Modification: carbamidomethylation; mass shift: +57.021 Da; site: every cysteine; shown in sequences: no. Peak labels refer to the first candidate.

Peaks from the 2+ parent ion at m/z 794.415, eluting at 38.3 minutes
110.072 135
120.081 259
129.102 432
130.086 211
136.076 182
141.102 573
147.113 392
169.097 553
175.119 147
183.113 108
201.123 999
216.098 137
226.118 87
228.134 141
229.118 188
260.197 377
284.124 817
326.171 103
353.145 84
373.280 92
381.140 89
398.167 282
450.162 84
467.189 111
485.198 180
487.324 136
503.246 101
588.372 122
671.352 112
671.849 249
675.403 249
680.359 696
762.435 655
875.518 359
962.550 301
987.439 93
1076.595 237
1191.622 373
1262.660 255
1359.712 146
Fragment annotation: 129.10 y1-H2O+, 130.09 y1-NH3+, 141.10 int(PA-CO), 147.11 y1+, 169.10 int(PA), 201.12 a2+, 216.10 int(TN), 228.13 int(NI), 229.12 b2+, 260.20 y2+, 284.12 int(PAD), 326.17 b3+, 373.28 y3+, 398.17 int(PADN), 485.20 int(PADNS), 487.32 y4+, 588.37 y5+, 671.35 y13-H2O++, 671.85 y13-NH3++, 675.40 y6+, 680.36 y13++, 762.44 y7+, 875.52 y8+, 962.55 y9+, 1076.60 y10+, 1191.62 y11+, 1262.66 y12+, 1359.71 y13+
Top candidate: DLPADNSLSSTNILK
Conf.: 99%
Chemical formula: C67H114N18O26
Theoretical neutral mass: 1586.8152 Da
Intensity explained: 86%
Cleavages seen: 13 of 14
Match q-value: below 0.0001
From protein: Lipoprotein (VSAL_I2040, B6EHR3)
Residues: 246-260
Taxon: Aliivibrio salmonicida
Measured neutral mass: 1586.815 Da

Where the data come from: The origin of the sample is Aliivibrio salmonicida LFI1238. Experimental condition: strain: LFI1238; medium: minimal medium with 1% beta-chitin as sole carbon source; time: mid-exponential phase. The protease here was trypsin. The measurements used Q Exactive as the mass spectrometer and HCD for fragmentation.